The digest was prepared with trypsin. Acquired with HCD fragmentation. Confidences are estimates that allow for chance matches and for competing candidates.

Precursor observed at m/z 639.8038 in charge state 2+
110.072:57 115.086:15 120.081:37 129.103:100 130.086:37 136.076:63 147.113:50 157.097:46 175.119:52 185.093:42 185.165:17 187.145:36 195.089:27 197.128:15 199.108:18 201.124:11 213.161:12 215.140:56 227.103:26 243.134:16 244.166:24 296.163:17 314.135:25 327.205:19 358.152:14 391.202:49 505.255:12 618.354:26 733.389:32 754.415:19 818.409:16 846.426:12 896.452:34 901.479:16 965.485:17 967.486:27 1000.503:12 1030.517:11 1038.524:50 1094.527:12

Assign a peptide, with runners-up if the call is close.
SPEFAEINPM[+15.9949]K
Assignment confidence: 99%

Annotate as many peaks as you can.
imm. F (120.081) | y1-H2O (129.103) | y1-NH3 (130.086) | y1 (147.113) | a2 (157.097) | b2 (185.093) | b3 (314.135) | y3-CH4SO (327.205) | y3 (391.202) | y7-CH4SO (754.415) | y7 (818.409) | y8-CH4SO (901.479) | y8 (965.485) | y9-CH4SO (1030.517) | y9 (1094.527)